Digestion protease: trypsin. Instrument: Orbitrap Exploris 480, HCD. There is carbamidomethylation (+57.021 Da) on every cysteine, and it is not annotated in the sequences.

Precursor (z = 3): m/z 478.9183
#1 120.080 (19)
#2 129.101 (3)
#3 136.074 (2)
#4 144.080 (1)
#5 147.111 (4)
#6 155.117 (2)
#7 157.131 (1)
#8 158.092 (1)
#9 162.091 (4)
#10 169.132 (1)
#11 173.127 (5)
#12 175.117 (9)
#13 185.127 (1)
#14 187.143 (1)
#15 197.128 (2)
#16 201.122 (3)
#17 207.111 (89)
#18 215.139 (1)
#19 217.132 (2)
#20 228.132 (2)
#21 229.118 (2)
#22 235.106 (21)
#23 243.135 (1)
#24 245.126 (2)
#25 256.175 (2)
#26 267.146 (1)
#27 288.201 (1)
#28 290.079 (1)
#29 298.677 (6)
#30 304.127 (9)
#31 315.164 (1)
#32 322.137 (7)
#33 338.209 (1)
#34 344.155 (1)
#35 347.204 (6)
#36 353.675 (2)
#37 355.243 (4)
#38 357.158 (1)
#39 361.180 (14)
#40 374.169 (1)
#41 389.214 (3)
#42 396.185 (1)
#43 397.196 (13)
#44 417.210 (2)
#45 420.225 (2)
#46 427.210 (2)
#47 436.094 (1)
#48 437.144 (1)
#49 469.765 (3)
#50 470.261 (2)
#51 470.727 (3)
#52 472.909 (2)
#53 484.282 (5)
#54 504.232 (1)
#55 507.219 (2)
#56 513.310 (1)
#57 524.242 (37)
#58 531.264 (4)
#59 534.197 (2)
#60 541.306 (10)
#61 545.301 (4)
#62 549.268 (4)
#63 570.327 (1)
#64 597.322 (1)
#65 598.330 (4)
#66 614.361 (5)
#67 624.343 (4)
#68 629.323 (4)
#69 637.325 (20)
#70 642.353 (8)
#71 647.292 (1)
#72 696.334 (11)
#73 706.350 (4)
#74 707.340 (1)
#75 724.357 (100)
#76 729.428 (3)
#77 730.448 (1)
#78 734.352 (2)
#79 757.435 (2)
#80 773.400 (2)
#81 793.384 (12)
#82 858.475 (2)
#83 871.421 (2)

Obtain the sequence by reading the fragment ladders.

For the precursor at m/z 478.9183 in charge state 3+, the neutral mass is 1433.733 Da.

Here is the y series, read from the C-terminus and starting from water plus a proton (19.018):
y1 147.111: +128.093 = K
y3 420.225: +273.114 = a gap that fits C(+57.02) + L/I, or S + W (order open)
y4 549.268: +129.043 = E
y5 696.334: +147.066 = F
y6 793.384: +97.050 = P
From the final y ion to the full peptide (MH+): 641.36 = an open gap

Start at 1.007 (a proton) and follow the b series from the N-terminus:
b2 256.175: +255.168 = a gap that fits R + V (order open)
b3 355.243: +99.068 = V
b4 484.282: +129.039 = E
b5 541.306: +57.024 = G
b6 642.353: +101.047 = T

Partial sequence: [gap 255.168]VEGTPFE[gap 273.114]K.

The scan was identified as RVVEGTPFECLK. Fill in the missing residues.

- RV: calculated 255.170, observed 255.168
- C[Carbamidomethyl]L: calculated 273.115, observed 273.114
Calculated mass 1433.734 Da; observed 1433.733 Da.

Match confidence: confident
Interpreted peaks: b2-NH3 2+ at 120.080 | y1-H2O at 129.101 | y1 at 147.111 | b2 at 256.175 | b3 at 355.243 | y6 2+ at 397.196 | y3 at 420.225 | parent-H2O 3+ at 472.909 | b4 at 484.282 | a5 at 513.310 | b5 at 541.306 | y4 at 549.268 | a6 at 614.361 | b6-H2O at 624.343 | b6 at 642.353 | y5 at 696.334 | y6 at 793.384
Probable co-eluting peptide: SFSLYGER/2 at m/z 479.74, with y1 at 175.117 | b2 at 235.106 | b3 at 322.137 | y3 at 361.180 | y4 at 524.242 | y5 at 637.325 | y6 at 724.357 | y7 at 871.421